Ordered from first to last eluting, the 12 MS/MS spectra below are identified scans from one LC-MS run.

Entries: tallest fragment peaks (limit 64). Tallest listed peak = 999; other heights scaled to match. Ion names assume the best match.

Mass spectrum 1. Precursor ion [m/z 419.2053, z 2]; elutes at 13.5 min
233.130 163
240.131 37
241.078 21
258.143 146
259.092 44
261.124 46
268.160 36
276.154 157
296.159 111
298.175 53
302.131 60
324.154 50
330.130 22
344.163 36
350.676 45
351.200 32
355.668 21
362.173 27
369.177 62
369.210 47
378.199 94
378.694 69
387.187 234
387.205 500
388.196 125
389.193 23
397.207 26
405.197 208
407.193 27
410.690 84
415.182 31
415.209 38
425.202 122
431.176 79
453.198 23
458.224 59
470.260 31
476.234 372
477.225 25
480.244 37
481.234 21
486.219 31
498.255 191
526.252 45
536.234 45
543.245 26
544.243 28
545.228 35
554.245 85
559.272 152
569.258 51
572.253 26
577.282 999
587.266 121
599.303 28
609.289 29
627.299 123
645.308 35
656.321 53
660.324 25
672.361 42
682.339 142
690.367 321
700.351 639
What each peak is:
276.154: y2 +EK
405.197: y3 +E
476.234: y4 +A
577.282: y5 +T
690.367: y6 +L
261.124: b2 +M[Oxidation]L
362.173: b3 +T
258.143: y2-H2O
387.187: y3-H2O
458.224: y4-H2O
559.272: y5-H2O
672.361: y6-H2O
298.175: b3-CH4SO
344.163: b3-H2O
369.210: b4-CH4SO
498.255: b5-CH4SO
544.243: b5-H2O
627.299: b6-CH4SO
233.130: a2
387.205: parent-CH4SO 2+
410.690: parent-NH3 2+
259.092: int EE
302.131: int TAE
330.130: int AEE
431.176: int TAEE
Leading candidate: M[Oxidation]LTAEEK [near certain]
Chemical formula: C34H60N8O14S | Precursor error: +1.3 ppm | Bonds covered: 5 of 6

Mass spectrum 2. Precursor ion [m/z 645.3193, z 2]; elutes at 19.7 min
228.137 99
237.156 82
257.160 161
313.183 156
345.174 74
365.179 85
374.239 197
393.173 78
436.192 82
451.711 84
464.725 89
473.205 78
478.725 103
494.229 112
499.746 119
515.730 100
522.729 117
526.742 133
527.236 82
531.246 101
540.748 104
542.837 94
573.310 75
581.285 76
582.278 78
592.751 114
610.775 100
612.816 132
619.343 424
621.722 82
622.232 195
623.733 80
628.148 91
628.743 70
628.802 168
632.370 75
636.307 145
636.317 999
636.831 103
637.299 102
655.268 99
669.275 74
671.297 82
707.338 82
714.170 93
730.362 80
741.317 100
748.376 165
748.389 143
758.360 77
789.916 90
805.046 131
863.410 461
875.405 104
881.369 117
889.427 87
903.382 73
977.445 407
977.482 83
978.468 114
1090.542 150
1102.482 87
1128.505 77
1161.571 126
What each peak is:
374.239: y3 +VQK
619.343: y6 +SSA
748.389: y7 +E
863.410: y8 +D
977.445: y9 +N
1090.542: y10 +L
1161.571: y11 +A
581.285: y11 2+
313.183: b3 +QAL
671.297: b6 +NDE
257.160: y2-H2O
730.362: y7-H2O
741.317: b7-NH3
636.317: parent-H2O 2+
345.174: int SSAV
Leading candidate: QALNDESSAVQK [near certain]
Chemical formula: C52H88N16O22 | Precursor error: -1.4 ppm | Bonds covered: 7 of 11

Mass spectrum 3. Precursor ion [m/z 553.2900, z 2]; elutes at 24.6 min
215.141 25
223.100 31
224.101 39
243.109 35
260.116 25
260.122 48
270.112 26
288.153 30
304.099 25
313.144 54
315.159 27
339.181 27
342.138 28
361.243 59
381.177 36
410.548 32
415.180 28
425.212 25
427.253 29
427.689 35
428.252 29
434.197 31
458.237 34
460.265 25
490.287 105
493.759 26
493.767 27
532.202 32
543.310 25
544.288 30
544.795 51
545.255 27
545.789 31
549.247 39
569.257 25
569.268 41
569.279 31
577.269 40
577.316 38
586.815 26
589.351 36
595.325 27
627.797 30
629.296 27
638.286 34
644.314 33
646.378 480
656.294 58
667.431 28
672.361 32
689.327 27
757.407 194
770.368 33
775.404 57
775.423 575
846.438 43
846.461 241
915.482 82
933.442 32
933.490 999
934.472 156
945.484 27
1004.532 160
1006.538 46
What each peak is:
361.243: y3 +TLK
490.287: y4 +E
589.351: y5 +V
646.378: y6 +G
775.423: y7 +E
846.461: y8 +A
933.490: y9 +S
1004.532: y10 +A
260.122: b3 +TAS
757.407: y7-H2O
915.482: y9-H2O
458.237: y9-H2O 2+
493.759: y10-H2O 2+
544.288: parent-H2O 2+
215.141: int TL
415.180: int EGVE
Leading candidate: TASAEGVETLK [near certain]
Chemical formula: C46H80N12O19 | Precursor error: -0.7 ppm | Bonds covered: 8 of 10

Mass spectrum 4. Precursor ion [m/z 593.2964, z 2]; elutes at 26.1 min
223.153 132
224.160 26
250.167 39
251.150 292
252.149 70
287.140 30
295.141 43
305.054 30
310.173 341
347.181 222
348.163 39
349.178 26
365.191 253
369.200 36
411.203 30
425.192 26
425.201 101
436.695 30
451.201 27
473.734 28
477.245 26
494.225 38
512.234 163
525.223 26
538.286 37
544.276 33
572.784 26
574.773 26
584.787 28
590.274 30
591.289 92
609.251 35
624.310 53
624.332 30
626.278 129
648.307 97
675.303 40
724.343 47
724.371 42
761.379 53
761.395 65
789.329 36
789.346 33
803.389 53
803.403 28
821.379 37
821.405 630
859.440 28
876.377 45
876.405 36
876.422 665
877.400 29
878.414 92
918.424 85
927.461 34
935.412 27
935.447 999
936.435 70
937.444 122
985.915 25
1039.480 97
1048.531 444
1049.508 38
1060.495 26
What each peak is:
310.173: y2 +YK
425.201: y3 +D
538.286: y4 +I
724.343: y6 +EG
821.405: y7 +P
411.203: y7 2+
935.447: y8 +N
1048.531: y9 +L
251.150: b2 +HL
365.191: b3 +N
591.289: b5 +PE
648.307: b6 +G
761.395: b7 +I
876.422: b8 +D
1039.480: b9 +Y
803.389: y7-H2O
918.424: y8-NH3
347.181: b3-H2O
348.163: b3-NH3
287.140: b5-H2O 2+
223.153: a2
584.787: parent-NH3 2+
512.234: int PEGID
Leading candidate: HLNPEGIDYK [near certain]
Chemical formula: C53H80N14O17 | Precursor error: -3.7 ppm | Bonds covered: 9 of 9

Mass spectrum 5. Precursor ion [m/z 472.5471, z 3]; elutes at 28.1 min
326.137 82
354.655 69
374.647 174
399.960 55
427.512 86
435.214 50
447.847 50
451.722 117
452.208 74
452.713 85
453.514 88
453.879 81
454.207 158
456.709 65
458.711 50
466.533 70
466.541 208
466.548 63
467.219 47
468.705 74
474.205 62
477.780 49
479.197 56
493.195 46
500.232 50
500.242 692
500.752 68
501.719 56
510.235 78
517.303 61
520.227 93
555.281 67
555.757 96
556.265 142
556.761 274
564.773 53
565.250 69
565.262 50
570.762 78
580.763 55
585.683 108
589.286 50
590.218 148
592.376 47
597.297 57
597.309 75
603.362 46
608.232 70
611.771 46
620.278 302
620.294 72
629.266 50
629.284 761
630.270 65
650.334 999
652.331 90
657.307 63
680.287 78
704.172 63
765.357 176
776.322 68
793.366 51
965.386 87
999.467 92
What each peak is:
454.207: y3 +C[Carbamidomethyl]FK
650.334: y5 +PV
765.357: y6 +D
999.467: y8 +PH
500.242: y8 2+
629.284: y10 2+ +EE
326.137: b6 2+
555.757: y9-H2O 2+
620.278: y10-H2O 2+
374.647: b7-H2O 2+
466.541: parent-H2O 3+
Leading candidate: GTEEPHDPVC[Carbamidomethyl]FK [very likely]
Chemical formula: C61H90N16O21S | Precursor error: +0.5 ppm | Bonds covered: 5 of 11

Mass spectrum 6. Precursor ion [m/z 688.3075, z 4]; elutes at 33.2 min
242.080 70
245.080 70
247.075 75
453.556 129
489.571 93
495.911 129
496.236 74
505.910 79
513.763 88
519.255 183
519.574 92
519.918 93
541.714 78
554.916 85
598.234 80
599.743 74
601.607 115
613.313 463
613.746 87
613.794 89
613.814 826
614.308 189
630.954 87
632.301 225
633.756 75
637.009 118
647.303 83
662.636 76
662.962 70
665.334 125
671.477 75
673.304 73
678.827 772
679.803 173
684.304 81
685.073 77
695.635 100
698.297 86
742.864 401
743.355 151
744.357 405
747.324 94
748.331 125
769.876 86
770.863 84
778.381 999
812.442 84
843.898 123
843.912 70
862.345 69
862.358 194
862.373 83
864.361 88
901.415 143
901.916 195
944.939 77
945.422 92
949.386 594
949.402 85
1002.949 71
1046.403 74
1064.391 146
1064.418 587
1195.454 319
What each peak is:
632.301: y5
747.324: y6 +D
862.358: y7 +D
949.386: y8 +S
1064.418: y9 +D
1195.454: y10 +M
598.234: y10 2+
633.756: y11 2+ +A
513.763: b9 2+
613.313: b12 2+ +AGA
678.827: b13 2+ +M
742.864: b14 2+ +Q
778.381: b15 2+ +A
519.255: b15 3+
843.898: b16 2+ +M
901.415: b17 2+ +D
944.939: b18 2+ +S
1046.403: y9-H2O
769.876: b15-NH3 2+
245.080: int ED
247.075: int MD
901.916: b17 2+ iso1
Leading candidate: RAGLMRPEDAGAMQAMDSDDEEQAR [very likely]
Chemical formula: C107H176N36O43S3 | Precursor error: +5.6 ppm | Bonds covered: 10 of 24

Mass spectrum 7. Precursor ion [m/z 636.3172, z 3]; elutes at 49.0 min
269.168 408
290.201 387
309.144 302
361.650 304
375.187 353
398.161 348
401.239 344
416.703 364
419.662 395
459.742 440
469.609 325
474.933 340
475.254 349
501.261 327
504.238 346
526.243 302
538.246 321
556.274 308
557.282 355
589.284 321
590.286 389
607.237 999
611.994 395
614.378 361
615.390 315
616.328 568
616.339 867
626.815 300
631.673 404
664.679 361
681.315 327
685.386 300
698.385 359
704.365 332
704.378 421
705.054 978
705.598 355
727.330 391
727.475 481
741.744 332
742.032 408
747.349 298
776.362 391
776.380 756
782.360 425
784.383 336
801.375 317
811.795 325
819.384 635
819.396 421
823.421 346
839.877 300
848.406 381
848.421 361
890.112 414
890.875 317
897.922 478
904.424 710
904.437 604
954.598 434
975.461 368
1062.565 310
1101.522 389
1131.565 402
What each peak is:
616.339: y6
776.380: y7 +C[Carbamidomethyl]
904.437: y9 +GA
975.461: y10 +A
681.315: y14 2+
475.254: b4
704.365: b7 +AGT
819.384: b8 +D
1131.565: b12
801.375: b8-H2O
Leading candidate: VLDFAGTDLAGAC[Carbamidomethyl]GLANNK [very likely]
Chemical formula: C81H131N23O28S | Precursor error: +2.3 ppm | Bonds covered: 8 of 18

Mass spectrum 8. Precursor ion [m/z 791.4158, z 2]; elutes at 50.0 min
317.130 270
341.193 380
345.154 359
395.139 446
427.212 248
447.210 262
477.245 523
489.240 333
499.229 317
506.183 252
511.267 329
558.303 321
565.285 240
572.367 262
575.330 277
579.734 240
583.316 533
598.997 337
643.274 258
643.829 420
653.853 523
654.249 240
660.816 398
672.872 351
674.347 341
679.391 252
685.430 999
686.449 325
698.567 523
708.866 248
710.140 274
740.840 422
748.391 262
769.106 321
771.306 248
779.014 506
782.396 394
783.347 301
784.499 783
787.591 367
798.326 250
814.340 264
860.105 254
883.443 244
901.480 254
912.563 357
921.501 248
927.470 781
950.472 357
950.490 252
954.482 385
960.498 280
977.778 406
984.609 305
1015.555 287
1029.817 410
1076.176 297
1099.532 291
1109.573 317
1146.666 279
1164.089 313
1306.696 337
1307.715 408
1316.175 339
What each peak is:
685.430: y6
784.499: y7 +V
912.563: y8 +Q
1146.666: y10 +YA
1306.696: y11 +C[Carbamidomethyl]
653.853: y11 2+
798.326: b6
Leading candidate: FQC[Carbamidomethyl]YAQVIQIVGR [very likely]
Chemical formula: C71H112N20O19S | Precursor error: +2.3 ppm | Bonds covered: 5 of 12

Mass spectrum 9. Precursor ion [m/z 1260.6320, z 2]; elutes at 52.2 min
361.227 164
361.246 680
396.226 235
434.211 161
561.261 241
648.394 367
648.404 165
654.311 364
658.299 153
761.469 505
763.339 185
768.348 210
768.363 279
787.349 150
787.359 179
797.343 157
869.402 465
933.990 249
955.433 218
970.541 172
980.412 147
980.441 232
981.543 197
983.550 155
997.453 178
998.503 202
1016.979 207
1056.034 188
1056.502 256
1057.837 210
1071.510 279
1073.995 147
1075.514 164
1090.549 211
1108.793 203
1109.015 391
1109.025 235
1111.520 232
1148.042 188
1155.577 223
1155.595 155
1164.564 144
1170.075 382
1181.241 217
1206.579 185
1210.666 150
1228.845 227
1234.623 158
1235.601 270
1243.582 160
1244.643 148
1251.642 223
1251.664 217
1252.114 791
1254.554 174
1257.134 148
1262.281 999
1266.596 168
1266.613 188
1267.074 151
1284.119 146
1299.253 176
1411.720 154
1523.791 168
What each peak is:
361.246: y3 +TIK
648.394: y6 +STV
761.469: y7 +L
981.543: y9 +GY
1523.791: y14
933.990: y17 2+ +NTQ
998.503: y18 2+ +E
1155.577: y21 2+ +LSN
654.311: b6
768.348: b7 +N
869.402: b8 +T
997.453: b9 +Q
980.441: b9-NH3
1206.579: b11-H2O
1251.642: parent-H2O 2+
1252.114: parent-NH3 2+
Leading candidate: [Gln->pyro-Glu]-QVLSNENTQLNSNNGYLSTVTIK [very likely]
Chemical formula: C107H174N30O40 | Precursor error: -0.4 ppm | Bonds covered: 10 of 22

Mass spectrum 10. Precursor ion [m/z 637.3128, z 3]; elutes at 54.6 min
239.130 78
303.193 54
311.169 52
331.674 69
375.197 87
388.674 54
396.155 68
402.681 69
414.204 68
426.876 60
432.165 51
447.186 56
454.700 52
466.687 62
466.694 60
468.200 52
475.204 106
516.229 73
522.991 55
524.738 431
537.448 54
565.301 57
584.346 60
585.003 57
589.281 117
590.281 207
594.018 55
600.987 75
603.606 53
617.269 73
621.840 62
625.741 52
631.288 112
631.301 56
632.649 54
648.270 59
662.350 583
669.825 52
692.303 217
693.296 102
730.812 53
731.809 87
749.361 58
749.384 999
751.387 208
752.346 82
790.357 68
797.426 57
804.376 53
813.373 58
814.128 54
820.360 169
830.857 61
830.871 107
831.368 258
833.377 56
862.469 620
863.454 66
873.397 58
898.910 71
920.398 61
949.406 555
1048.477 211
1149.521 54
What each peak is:
565.301: y5
662.350: y6 +P
331.674: y6 2+
749.384: y7 +S
375.197: y7 2+
862.469: y8 +L
692.303: b5
820.360: b6 +Q
949.406: b7 +E
475.204: b7 2+
1048.477: b8 +V
524.738: b8 2+
804.376: b13 2+
466.694: b7-NH3 2+
516.229: b8-NH3 2+
873.397: b15-H2O 2+
631.301: parent-H2O 3+
447.186: int SPDF
Leading candidate: DYHYIQEVLSPDFVGK [near certain]
Chemical formula: C89H128N20O27 | Precursor error: -4.8 ppm | Bonds covered: 8 of 15

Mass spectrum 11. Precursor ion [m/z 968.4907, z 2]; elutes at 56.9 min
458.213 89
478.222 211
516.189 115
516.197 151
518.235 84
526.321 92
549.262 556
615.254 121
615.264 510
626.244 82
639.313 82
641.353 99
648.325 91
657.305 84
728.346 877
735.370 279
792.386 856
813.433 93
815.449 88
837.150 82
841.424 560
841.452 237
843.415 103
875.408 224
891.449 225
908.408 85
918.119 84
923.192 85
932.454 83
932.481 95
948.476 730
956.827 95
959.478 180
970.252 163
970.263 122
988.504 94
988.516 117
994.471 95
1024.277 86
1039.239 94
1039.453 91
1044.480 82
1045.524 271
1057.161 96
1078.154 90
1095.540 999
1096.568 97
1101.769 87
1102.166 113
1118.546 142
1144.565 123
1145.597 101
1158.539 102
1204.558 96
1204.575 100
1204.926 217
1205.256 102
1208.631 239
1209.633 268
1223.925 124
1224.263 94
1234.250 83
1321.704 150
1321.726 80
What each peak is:
478.222: y4
549.262: y5 +A
648.325: y6 +V
735.370: y7 +S
792.386: y8 +G
891.449: y9 +V
948.476: y10 +G
1095.540: y11 +F
1208.631: y12 +I
1321.704: y13 +L
516.197: b5
615.264: b6 +V
728.346: b7 +L
841.424: b8 +I
988.504: b9 +F
1045.524: b10 +G
813.433: a8
959.478: parent-H2O 2+
1209.633: y12 iso1
Leading candidate: AEDAEVLIFGVGSVASESR [near certain]
Chemical formula: C83H134N22O31 | Precursor error: +4.3 ppm | Bonds covered: 11 of 18

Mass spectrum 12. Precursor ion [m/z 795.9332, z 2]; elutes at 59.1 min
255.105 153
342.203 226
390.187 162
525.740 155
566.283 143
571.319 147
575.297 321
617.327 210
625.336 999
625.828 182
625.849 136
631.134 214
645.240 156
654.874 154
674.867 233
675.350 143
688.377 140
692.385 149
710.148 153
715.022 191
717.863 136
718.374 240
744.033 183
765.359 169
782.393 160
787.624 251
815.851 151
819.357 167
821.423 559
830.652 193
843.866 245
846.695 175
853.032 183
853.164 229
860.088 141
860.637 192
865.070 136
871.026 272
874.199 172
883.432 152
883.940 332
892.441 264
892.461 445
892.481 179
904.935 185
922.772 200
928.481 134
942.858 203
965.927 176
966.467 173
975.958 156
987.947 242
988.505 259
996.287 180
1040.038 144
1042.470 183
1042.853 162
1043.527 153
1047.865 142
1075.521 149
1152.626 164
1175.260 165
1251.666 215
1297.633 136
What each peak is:
821.423: y7
892.461: y8 +A
625.336: y11 2+ +PFL
674.867: y12 2+ +V
342.203: b3 +IEV
1152.626: b11
988.505: y9-NH3
Leading candidate: IEVPFLAPDGITYR [very likely]
Chemical formula: C75H115N17O21 | Precursor error: +4.1 ppm | Bonds covered: 5 of 13

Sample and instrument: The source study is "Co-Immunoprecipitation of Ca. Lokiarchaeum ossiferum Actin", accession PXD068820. The sample was prepared from Candidatus Lokiarchaeum ossiferum. Mild formaldehyde crosslinking, detergent lysis, anti-Lokiactin or IgG magnetic-bead IP; on-bead LysC/trypsin digestion, C18 StageTips; nanoLC (Aurora C18, 60 min gradient) on timsTOF HT in DDA-PASEF mode; FragPipe label-free quantification. Cleaved with trypsin. Source instrument: timsTOF HT.